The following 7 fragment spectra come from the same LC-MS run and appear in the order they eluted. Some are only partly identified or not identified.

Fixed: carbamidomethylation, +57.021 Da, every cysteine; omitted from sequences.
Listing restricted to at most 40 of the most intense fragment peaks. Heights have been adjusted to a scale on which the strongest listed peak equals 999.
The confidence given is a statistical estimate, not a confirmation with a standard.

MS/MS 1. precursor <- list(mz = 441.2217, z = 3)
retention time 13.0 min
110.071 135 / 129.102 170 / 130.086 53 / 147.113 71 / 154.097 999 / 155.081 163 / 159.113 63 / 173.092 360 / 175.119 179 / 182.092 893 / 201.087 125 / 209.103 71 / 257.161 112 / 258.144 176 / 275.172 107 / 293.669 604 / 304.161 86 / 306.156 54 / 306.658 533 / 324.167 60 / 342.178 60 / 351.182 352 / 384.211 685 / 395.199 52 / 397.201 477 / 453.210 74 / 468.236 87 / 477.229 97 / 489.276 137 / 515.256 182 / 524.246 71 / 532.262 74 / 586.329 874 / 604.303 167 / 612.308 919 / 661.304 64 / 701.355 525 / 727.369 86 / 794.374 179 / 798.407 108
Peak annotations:
| m/z | ion |
|---|---|
| 147.113 | y1 |
| 275.172 | y2 |
| 477.229 | y4 |
| 727.369 | y6 |
| 798.407 | y7 |
| 468.236 | y8(2+) |
| 201.087 | b2 |
| 524.246 | b5 |
| 129.102 | y1-H2O |
| 130.086 | y1-NH3 |
| 257.161 | y2-H2O |
| 258.144 | y2-NH3 |
| 173.092 | a2 |
| 110.071 | imm H |
First choice: AESVHAHISDQK
Certainty: 0.90
Elemental formula: C55H88N18O20
Neutral mass: 1320.643 Da

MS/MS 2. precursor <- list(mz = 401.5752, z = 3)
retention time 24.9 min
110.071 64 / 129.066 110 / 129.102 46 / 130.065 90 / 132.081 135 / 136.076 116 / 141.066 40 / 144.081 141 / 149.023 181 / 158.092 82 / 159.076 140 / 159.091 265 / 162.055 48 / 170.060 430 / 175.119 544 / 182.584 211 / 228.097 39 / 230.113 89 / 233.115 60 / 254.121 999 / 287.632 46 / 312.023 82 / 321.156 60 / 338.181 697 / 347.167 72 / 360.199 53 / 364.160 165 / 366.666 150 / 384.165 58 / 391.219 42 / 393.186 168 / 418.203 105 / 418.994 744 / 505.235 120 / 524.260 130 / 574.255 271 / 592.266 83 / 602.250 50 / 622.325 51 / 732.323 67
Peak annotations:
| m/z | ion |
|---|---|
| 175.119 | y1 |
| 391.219 | b3 |
| 158.092 | y1-NH3 |
| 110.071 | imm H |
First choice: RPHVIVATPGR
Certainty: 0.45
Neutral mass: 1201.704 Da

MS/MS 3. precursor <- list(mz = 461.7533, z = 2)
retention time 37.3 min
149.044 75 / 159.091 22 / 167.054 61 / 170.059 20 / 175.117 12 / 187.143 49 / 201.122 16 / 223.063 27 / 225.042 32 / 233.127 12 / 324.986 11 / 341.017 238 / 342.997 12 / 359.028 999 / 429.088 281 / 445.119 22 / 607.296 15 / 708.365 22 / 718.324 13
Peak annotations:
| m/z | ion |
|---|---|
| 708.365 | y7 |
| 201.122 | y2-NH3 |
| 187.143 | a2 |
First choice: TLGQGTFAK
Certainty: 0.60
Neutral mass: 921.492 Da

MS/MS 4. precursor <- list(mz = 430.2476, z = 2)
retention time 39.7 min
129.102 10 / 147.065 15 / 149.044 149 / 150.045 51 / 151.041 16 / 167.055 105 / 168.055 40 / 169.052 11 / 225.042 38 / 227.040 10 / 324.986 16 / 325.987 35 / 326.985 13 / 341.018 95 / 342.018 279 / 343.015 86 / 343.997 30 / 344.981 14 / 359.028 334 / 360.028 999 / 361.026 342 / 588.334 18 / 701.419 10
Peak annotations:
| m/z | ion |
|---|---|
| 588.334 | y6 |
| 701.419 | y7 |
| 129.102 | y1-H2O |
First choice: GTLDAVGVK
Certainty: 0.90
Elemental formula: C37H66N10O13
Neutral mass: 858.481 Da

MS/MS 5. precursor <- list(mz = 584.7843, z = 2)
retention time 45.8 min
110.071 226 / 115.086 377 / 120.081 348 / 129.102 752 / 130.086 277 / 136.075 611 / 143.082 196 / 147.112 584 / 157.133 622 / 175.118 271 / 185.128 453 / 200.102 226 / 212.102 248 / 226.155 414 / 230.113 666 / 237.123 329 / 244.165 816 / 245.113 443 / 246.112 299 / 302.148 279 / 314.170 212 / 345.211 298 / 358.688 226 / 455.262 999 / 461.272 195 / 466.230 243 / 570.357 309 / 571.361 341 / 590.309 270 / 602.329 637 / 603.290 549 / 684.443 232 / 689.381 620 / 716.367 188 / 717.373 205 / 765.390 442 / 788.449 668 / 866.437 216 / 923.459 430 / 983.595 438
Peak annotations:
| m/z | ion |
|---|---|
| 147.112 | y1 |
| 244.165 | y2 |
| 455.262 | y4 |
| 602.329 | y5 |
| 765.390 | y6 |
| 866.437 | y7 |
| 923.459 | y8 |
| 129.102 | y1-H2O |
| 130.086 | y1-NH3 |
| 226.155 | y2-H2O |
| 120.081 | imm F |
| 136.075 | imm Y |
First choice: SGTGTYFPNPK
Certainty: 0.99
Elemental formula: C53H77N13O17
Neutral mass: 1167.554 Da

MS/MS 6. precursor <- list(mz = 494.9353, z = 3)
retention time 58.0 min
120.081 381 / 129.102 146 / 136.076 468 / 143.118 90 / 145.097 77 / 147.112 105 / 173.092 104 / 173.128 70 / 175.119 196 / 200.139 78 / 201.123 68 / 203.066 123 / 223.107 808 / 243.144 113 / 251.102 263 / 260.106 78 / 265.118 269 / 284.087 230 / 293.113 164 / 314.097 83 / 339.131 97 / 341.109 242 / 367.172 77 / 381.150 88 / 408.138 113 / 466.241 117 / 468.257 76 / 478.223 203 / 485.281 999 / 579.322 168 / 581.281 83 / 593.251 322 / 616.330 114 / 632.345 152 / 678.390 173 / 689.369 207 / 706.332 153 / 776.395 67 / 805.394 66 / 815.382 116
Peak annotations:
| m/z | ion |
|---|---|
| 175.119 | y1 |
| 478.223 | y4 |
| 593.251 | y5 |
| 706.332 | y6 |
| 805.394 | y7 |
| 367.172 | b4 |
| 466.241 | b5 |
| 579.322 | b6 |
| 678.390 | b7 |
First choice: GTHAVIVVIDSTDR
Certainty: 0.99
Elemental formula: C63H107N19O22
Neutral mass: 1481.784 Da

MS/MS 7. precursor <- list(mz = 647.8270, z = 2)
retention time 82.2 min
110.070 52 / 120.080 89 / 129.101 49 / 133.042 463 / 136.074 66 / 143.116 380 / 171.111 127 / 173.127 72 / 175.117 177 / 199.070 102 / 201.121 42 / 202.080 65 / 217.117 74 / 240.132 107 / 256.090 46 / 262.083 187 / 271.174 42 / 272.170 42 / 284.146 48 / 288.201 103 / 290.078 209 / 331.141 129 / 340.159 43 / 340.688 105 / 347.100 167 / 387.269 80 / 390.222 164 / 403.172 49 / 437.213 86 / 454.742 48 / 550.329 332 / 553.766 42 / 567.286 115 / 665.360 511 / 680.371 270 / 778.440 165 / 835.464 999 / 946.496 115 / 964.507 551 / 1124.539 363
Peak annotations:
| m/z | ion |
|---|---|
| 175.117 | y1 |
| 288.201 | y2 |
| 387.269 | y3 |
| 550.329 | y4 |
| 665.360 | y5 |
| 778.440 | y6 |
| 835.464 | y7 |
| 964.507 | y8 |
| 1124.539 | y9 |
| 171.111 | b2 |
| 331.141 | b3 |
| 271.174 | y2-NH3 |
| 946.496 | y8-H2O |
| 553.766 | y9-H2O(2+) |
| 143.116 | a2 |
| 262.083 | internal-CE-CO |
| 290.078 | internal-CE |
| 347.100 | internal-CEG |
| 133.042 | imm C(cam) |
| 136.074 | imm Y |
First choice: GLCEGIDYVLR
Certainty: 0.99
Elemental formula: C56H91N15O18S
Neutral mass: 1293.639 Da

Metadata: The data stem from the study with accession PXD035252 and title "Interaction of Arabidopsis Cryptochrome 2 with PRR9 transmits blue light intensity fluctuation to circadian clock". The sample comes from Arabidopsis thaliana. Sample details: genotype: PRR9:PRR9-GFP transgenic; material: seedlings; treatment: blue light 40 µmol m-2 s-1; time: 5 h blue light from ZT0 (ZT5); medium: MS medium with 3% sucrose; extract: GFP-Trap immunoprecipitation of PRR9-GFP, on-bead trypsin digest. Digest: trypsin. Fragmentation by HCD; spectra measured on Orbitrap Fusion Lumos.